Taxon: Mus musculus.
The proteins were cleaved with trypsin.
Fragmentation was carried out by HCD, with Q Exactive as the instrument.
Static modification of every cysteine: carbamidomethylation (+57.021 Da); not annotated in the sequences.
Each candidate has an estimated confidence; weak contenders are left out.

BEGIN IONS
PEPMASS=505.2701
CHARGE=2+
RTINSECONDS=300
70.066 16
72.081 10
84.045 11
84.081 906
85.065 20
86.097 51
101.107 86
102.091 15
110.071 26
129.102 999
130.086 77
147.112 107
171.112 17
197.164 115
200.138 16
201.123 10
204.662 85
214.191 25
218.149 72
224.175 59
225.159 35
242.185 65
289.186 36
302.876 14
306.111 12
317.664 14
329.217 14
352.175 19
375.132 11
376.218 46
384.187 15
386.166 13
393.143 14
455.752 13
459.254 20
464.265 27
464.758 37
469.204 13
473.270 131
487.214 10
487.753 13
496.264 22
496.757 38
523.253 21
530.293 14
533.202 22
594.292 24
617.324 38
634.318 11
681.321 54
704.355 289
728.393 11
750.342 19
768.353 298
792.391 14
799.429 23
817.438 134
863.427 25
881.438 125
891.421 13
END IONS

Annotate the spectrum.
84.081 [imm. K-NH3], 86.097 [imm. L/I], 101.107 [a1], 129.102 [y1-H2O], 130.086 [y1-NH3], 147.112 [y1], 200.138 [y2-H2O], 201.123 [y2-NH3], 214.191 [a2], 218.149 [y2], 224.175 [b2-H2O], 225.159 [b2-NH3], 242.185 [b2], 289.186 [y3], 306.111 [int. SAM[+15.9949]], 317.664 [b6^2], 329.217 [b3], 352.175 [b7-H2O^2], 376.218 [y4], 393.143 [int. SSAM[+15.9949]], 459.254 [y5-CH4SO], 473.270 [p-CH4SO^2], 496.264 [p-H2O^2], 496.757 [p-NH3^2], 523.253 [y5], 530.293 [y6-CH4SO], 594.292 [y6], 617.324 [y7-CH4SO], 634.318 [b6], 681.321 [y7], 704.355 [y8-CH4SO], 728.393 [b8-CH4SO], 750.342 [y8-H2O], 768.353 [y8], 792.391 [b8], 799.429 [b9-CH4SO], 817.438 [y9-CH4SO], 863.427 [b9], 881.438 [y9]

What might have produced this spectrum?
KLSSAM[+15.9949]SAAK - confident

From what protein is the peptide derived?
Malate dehydrogenase, cytoplasmic (Mdh1, P14152), residues 239 to 248.

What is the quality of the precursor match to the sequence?
Theoretical m/z 505.2710; mass error -1.7 ppm.

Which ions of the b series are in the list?
b2, b3, b6, b8 and b9.